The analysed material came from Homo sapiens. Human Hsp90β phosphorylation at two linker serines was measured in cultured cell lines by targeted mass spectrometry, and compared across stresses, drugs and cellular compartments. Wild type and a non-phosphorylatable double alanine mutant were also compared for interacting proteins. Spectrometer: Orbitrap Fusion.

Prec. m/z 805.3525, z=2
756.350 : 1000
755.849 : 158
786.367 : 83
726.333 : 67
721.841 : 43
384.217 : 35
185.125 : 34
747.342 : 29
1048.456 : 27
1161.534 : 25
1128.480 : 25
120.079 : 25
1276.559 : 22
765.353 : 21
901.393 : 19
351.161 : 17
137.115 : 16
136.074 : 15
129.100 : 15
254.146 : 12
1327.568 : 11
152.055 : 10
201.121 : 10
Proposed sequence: S[Phospho]R[Label:13C(6)15N(4)]DIFDC[Carbamidomethyl]LEGAAR[Label:13C(6)15N(4)]
Confidence: 99%
Modified residues: phosphorylation on S1, a heavy SILAC label on R2, carbamidomethylation on C7 and a heavy SILAC label on R13
Cleavages seen: 8 of 12
Species: Homo sapiens
Measured neutral mass: 1608.690 Da
Residues the ladder does not order: C7-E9, G10-A12
Labelled peaks: 120.079 (Imm-F); 185.125 (y1); 351.161 (b3-H3PO4); 384.217 (y4); 721.841 (y12^2); 726.333 (b6-H3PO4); 756.350 (p-H3PO4^2); 786.367 (y7); 901.393 (y8); 1048.456 (y9); 1128.480 (b9-H3PO4); 1161.534 (y10); 1276.559 (y11); 1327.568 (b12-H3PO4)